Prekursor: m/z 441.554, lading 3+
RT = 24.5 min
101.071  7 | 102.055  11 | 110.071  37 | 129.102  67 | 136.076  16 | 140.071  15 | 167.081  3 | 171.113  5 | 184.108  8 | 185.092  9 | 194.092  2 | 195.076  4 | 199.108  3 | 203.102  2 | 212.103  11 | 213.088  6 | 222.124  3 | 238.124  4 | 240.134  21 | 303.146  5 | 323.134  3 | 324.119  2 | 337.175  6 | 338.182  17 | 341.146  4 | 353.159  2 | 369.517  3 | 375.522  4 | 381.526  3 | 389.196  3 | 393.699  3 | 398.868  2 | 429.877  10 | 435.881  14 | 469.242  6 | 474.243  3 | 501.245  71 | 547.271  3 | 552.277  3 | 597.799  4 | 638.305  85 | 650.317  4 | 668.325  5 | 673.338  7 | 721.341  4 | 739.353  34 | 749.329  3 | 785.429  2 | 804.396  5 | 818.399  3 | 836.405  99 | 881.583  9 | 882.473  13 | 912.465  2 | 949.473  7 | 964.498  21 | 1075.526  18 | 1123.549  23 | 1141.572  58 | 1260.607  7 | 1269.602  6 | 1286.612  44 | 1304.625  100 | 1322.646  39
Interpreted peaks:
836.405 → y6
638.305 → y4
501.245 → y3
1141.572 → b9
1322.646 → prec
110.071 → Imm-H
739.353 → y5
964.498 → y7
1075.526 → y8-H2O
338.182 → y2
136.076 → Imm-Y
435.881 → prec-NH3^3
102.055 → Imm-E
212.103 → b2-H2O
101.071 → a1
469.242 → b4-H2O
213.088 → b2-NH3
171.113 → internal PT-CO
804.396 → b7-H2O
668.325 → b6-NH3
341.146 → b3-H2O
721.341 → y5-H2O
597.799 → y9^2
199.108 → internal PT
474.243 → y7-NH3^2
818.399 → y6-H2O
547.271 → y8^2
398.868 → y9^3
Candidate: QTEKPTHYRY
Confidence: very high, 99%
Modified residues: none
Molecular formula: C59H87N17O18
Monoisotopic mass: 1321.6415 Da
From protein: Putative E3 ubiquitin-protein ligase UNKL (UNKL, Q9H9P5)
Observed mass: 1321.640 Da
Order not shown by the fragments: none

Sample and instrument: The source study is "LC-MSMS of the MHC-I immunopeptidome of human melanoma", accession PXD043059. Source organism: Homo sapiens. The sample: extract: MHC class I immunoprecipitated peptides. Was there a digestion step? No, the peptides were measured without protease treatment. Data were collected on orbitrap.